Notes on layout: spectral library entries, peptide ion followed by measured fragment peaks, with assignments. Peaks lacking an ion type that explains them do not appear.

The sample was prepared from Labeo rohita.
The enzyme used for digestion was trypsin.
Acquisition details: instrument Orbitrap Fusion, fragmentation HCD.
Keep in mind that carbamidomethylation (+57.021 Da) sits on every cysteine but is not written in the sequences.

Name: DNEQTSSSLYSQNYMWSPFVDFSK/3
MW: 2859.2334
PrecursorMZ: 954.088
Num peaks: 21
109.064 8 y2-NH3²⁺
120.080 21 F immonium
129.101 16 y1-H2O
136.074 55 Y immonium
147.111 13 y1
159.090 43 W immonium
216.097 21 int(SQ)
230.074 30 b2
234.143 13 y2
359.114 25 b3
381.210 23 y3
420.213 23 y7²⁺
459.219 20 int(PFVD)
496.238 30 y4
588.227 17 b5
595.310 20 y5
839.422 100 y7
926.451 82 y8
944.385 17 b9-H2O
1112.531 89 y9
1243.569 51 y10
Certainty: very strong, 99%

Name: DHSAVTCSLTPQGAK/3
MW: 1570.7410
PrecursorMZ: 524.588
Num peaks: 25
110.070 9 H immonium
129.101 27 y1-H2O
130.085 12 y1-NH3
133.042 22 C(cam) immonium
147.111 28 y1
201.121 33 y2-NH3
250.643 11 y5²⁺
253.091 36 b2
275.170 18 y3
283.139 10 int(PQG)
306.141 20 b6²⁺
340.122 9 b3
393.146 9 b4-H2O
403.226 10 y4
411.159 38 b4
500.279 100 y5
510.227 58 b5
583.319 11 y6-H2O
593.264 32 b6-H2O
601.325 70 y6
611.279 17 b6
714.408 21 y7
801.440 32 y8
840.323 14 b8-H2O
858.336 14 b8
Certainty: very strong, 99%

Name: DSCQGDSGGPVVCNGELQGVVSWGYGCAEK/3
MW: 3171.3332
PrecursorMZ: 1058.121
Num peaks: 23
133.042 12 C(cam) immonium
147.112 14 y1
285.153 12 int(QGV)
289.095 18 int(GCA)
301.113 11 int(QGD)
345.085 17 b3-H2O
347.190 11 y3
461.141 20 int(CQGD)
491.149 10 b4
548.167 9 b5
564.240 44 y5
663.205 12 b6
727.309 30 y6
750.227 10 b7
784.323 100 y7
864.268 16 b9
970.402 50 y8
1060.390 30 b11
1156.499 84 y10
1159.466 22 b12
1312.588 63 y12
1423.621 13 y13-NH3
1440.646 17 y13
Certainty: very strong, 99%

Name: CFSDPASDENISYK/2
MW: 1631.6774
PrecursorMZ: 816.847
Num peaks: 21
129.101 11 y1-H2O
133.042 10 a1
147.111 7 y1
280.110 100 a2
308.105 37 b2
310.177 5 y2
371.156 7 int(SDPA)
395.136 20 b3
397.206 18 y3
492.152 12 b4-H2O
510.162 15 b4
510.286 6 y4
562.264 12 y10²⁺
624.327 7 y5
753.375 8 y6
868.398 8 y7
955.426 17 y8
1026.470 10 y9
1123.520 86 y10
1238.542 12 y11
1325.578 31 y12
Certainty: very strong, 99%

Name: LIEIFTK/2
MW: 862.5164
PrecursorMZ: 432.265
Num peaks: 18
102.053 4 E immonium
120.079 42 F immonium
129.101 27 y1-H2O
130.085 10 y1-NH3
147.111 19 y1
199.179 100 a2
215.137 25 int(IE-CO)
227.173 13 b2
230.148 13 y2-H2O
243.132 32 int(IE)
248.158 38 y2
249.122 7 int(FT)
356.214 14 b3
395.225 42 y3
508.308 15 y4
619.336 17 y5-H2O
637.349 60 y5
750.433 25 y6
Certainty: very strong, 99%

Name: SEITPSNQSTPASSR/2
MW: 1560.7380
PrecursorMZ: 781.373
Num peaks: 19
189.085 9 a2
215.137 14 int(IT)
217.080 31 b2
243.132 7 int(EI)
330.163 18 b3
431.210 16 b4
517.269 26 y5
557.758 7 y11-NH3²⁺
566.269 44 y11²⁺
608.273 4 y12-NH3²⁺
616.792 17 y12²⁺
618.317 5 y6
705.347 17 y7
772.852 44 parent-NH3²⁺
833.405 11 y8
947.446 9 y9
1034.480 12 y10
1131.530 100 y11
1232.579 19 y12
Certainty: very strong, 99%